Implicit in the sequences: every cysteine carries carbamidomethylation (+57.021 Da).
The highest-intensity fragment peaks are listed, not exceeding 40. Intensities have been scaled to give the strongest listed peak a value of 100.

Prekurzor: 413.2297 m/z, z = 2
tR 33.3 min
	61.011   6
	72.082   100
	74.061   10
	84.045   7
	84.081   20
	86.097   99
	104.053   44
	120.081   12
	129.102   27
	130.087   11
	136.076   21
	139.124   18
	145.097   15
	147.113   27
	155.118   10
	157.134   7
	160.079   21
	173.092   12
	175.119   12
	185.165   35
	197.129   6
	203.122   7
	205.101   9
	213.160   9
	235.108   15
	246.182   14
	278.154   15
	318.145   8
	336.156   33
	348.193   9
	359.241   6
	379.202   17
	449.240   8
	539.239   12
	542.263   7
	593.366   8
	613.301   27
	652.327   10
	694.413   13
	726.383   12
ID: VLAYTMK
Chance of being right: 0.99
Other possibilities: nothing close
Mods: none; Chemical formula: C38H64N8O10S; Precursor mass error: -2.1 ppm; Backbone bonds with an ion: 6 of 6; Measured neutral mass: 824.445 Da; Residues the ladder does not order: none
Fragment matches:
	61.011   6 unassigned
	72.082   100 imm V
	74.061   10 imm T
	84.045   7 unassigned
	84.081   20 imm K-NH3
	86.097   99 imm L/I
	104.053   44 imm M
	120.081   12 unassigned
	129.102   27 y1-H2O
	130.087   11 y1-NH3
	136.076   21 imm Y
	139.124   18 unassigned
	145.097   15 unassigned
	147.113   27 y1
	155.118   10 unassigned
	157.134   7 unassigned
	160.079   21 unassigned
	173.092   12 unassigned
	175.119   12 unassigned
	185.165   35 a2
	197.129   6 unassigned
	203.122   7 unassigned
	205.101   9 unassigned
	213.160   9 b2
	235.108   15 int. AY
	246.182   14 unassigned
	278.154   15 y2
	318.145   8 int. AYT-H2O
	336.156   33 int. AYT
	348.193   9 int. LAY
	359.241   6 unassigned
	379.202   17 y3
	449.240   8 int. LAYT
	539.239   12 unassigned
	542.263   7 y4
	593.366   8 unassigned
	613.301   27 y5
	652.327   10 unassigned
	694.413   13 unassigned
	726.383   12 y6

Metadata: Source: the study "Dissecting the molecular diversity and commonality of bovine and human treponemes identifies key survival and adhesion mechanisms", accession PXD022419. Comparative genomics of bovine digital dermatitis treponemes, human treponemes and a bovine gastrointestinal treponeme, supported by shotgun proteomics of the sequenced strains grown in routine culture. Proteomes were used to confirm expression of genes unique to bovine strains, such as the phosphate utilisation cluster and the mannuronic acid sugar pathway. Experimental condition: organism: Treponema phagedenis; material: cell pellet. The peptides result from digestion with trypsin. Which instrument? Q Exactive.